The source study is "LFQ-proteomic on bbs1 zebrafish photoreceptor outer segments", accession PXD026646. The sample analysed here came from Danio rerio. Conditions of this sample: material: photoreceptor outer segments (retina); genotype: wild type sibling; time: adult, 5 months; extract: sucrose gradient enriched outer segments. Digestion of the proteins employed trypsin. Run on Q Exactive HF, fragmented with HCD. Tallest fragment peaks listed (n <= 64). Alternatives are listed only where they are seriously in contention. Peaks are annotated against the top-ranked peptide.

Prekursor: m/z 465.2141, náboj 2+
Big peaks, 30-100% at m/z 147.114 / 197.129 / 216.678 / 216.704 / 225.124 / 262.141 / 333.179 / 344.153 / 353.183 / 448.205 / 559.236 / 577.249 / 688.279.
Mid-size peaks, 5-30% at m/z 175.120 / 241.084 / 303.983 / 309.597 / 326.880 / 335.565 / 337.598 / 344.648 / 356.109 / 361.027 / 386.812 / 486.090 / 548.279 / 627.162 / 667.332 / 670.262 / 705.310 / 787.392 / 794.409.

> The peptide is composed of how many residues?
8 residues in total.

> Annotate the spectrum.
147.114 (y(1) +K); 262.141 (y(2) +D); 333.179 (y(3) +A); 448.205 (y(4) +D); 577.249 (y(5) +E); 705.310 (y(6) +Q); 225.124 (b(2) +[-17.0265]-QL); 353.183 (b(3) +Q); 559.236 (y(5)-H2O); 688.279 (y(6)-NH3); 344.153 (y(6)-H2O++); 344.648 (y(6)-NH3++); 197.129 (a(2))

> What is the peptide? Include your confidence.
  [-17.0265]-QLQEDADK (confidence 0.99)

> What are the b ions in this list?
b2 and b3.

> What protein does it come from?
Guanine nucleotide-binding protein G(T) subunit alpha-2 isoform X1 (gnat2, A0AC58G638), residues 22 to 29.

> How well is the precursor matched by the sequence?
With a calculated m/z of 465.2142, the error comes to -0.2 ppm.